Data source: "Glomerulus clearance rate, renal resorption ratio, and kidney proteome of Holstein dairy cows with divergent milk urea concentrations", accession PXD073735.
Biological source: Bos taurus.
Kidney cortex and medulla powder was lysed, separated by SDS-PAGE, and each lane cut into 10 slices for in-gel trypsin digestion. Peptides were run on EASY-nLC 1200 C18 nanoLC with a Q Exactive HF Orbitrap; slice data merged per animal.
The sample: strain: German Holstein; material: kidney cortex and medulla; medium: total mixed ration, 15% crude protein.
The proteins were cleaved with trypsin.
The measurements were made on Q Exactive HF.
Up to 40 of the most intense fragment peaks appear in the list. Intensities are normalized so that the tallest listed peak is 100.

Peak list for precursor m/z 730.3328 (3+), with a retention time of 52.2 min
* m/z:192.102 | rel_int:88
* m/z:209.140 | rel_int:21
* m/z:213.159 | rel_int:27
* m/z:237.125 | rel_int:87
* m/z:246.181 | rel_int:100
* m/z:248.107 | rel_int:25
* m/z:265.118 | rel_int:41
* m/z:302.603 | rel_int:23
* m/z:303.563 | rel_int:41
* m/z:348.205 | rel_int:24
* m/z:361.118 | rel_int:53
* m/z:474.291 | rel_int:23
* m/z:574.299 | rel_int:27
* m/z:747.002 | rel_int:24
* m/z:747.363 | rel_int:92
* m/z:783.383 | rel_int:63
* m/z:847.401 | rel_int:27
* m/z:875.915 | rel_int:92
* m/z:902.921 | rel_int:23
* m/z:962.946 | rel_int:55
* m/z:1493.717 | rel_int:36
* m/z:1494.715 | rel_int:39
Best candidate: YTC[Propionamide]GEAPDYDKSQWLDVK
Reliability: strong, 90%
PTMs: propionamide on C3
Calculated mass: 2187.9783 Da
Error: -0.8 ppm
Intensity explained: 63%
Order taken from the database: Y1-T2, E5-A6, P7-W14, L15-D16, V17-K18
Assigned peaks: y2 (246.181); y4 (474.291); y12 (1493.717); y12++ (747.363); y14++ (847.401); y15++ (875.915); y16++ (962.946); b2 (265.118); a2 (237.125); int. C[Propionamide]GE (361.118); y12 iso1 (1494.715)